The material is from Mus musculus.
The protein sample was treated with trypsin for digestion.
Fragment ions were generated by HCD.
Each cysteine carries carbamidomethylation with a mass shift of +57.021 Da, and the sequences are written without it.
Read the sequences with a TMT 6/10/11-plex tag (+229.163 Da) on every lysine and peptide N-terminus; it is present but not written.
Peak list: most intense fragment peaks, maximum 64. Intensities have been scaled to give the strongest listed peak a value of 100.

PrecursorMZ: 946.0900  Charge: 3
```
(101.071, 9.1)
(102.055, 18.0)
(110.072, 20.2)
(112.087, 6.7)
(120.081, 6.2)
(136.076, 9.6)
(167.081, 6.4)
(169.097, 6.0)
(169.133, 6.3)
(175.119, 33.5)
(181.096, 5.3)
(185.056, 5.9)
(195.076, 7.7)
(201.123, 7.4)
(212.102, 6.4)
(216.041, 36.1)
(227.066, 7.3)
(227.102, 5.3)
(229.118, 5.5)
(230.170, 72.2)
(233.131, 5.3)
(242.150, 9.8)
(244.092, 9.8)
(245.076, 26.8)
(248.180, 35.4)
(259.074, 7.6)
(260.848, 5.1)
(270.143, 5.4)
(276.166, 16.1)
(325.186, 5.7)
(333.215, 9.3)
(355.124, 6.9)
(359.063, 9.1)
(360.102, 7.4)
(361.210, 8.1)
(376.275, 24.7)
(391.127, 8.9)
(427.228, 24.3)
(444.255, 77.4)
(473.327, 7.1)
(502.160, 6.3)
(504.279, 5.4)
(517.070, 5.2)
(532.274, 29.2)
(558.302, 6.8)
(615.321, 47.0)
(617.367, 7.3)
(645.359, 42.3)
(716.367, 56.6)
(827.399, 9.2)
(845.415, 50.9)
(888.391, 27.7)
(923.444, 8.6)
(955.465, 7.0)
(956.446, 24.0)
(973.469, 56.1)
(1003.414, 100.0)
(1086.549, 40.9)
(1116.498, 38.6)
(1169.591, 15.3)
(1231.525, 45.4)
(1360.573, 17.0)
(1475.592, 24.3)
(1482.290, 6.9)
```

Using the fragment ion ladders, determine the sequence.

Precursor m/z 946.0900 at 3+ works out to 2835.248 Da neutral mass.

Start at 19.018 (water plus a proton) and follow the y series from the C-terminus:
y1 175.119: +156.101 = R
y2 276.166: +101.047 = T
y4 444.255: +168.089 = a gap consistent with A + P
y5 558.302: +114.047 = N
y6 615.321: +57.019 = G
y7 716.367: +101.046 = T
y8 845.415: +129.048 = E
y9 973.469: +128.054 = Q
y10 1086.549: +113.080 = L/I
MH+ minus the last y ion: 1749.71 = residues left unassigned

b ions, from the N-terminus, starting at a proton (1.007):
b1 361.210: +360.203 = M with the terminal +229.16
b3 532.274: +171.064 = a gap consistent with G + N
b4 645.359: +113.085 = L/I
b5 888.391: +243.032 = Y(+79.97)
b6 1003.414: +115.023 = D
b7 1116.498: +113.084 = L/I
b8 1231.525: +115.027 = D
b9 1360.573: +129.048 = E
b10 1475.592: +115.019 = D

The complement of y 1086.549 lies 275.12 from b 1475.592: a gap consistent with F + Q

The steps fix M(171.064 Da)LY[+79.9663]DLDED(275.12 Da)LQETGN(168.089 Da)TR, where a mass stands for residues that they leave open. I and L are not distinguished.

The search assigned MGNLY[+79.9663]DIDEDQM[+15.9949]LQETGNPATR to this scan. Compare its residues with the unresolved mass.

Gap 171.064 -> GN (171.064)
Gap 275.12 -> QM[+15.9949] (275.094)
Gap 168.089 -> PA (168.090)
Whole peptide: calculated 2835.230 Da, measured 2835.248.

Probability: 99%
Assigned peaks: 101.071 [imm(Q)] | 102.055 [imm(E)] | 112.087 [imm(R-NH3)] | 136.076 [imm(Y)] | 169.097 [internal PA] | 175.119 [y1] | 201.123 [internal DI-CO] | 212.102 [internal NP] | 216.041 [imm(Y(ph))] | 227.066 [internal DE-H2O] | 229.118 [internal DI] | 230.170 [tag ion] | 242.150 [internal LQ] | 244.092 [internal DQ] | 245.076 [internal DE] | 270.143 [internal PAT] | 276.166 [y2] | 333.215 [a1] | 359.063 [internal Y[+79.9663]D] | 360.102 [internal DED] | 361.210 [b1] | 391.127 [internal DQM[+15.9949]] | 427.228 [y4-NH3] | 444.255 [y4] | 504.279 [a3] | 532.274 [b3] | 558.302 [y5] | 615.321 [y6] | 617.367 [a4] | 645.359 [b4] | 716.367 [y7] | 827.399 [y8-H2O] | 845.415 [y8] | 888.391 [b5] | 955.465 [y9-H2O] | 956.446 [y9-NH3] | 973.469 [y9] | 1003.414 [b6] | 1086.549 [y10] | 1116.498 [b7] | 1169.591 [y11-CH4SO] | 1231.525 [b8] | 1360.573 [b9] | 1475.592 [b10]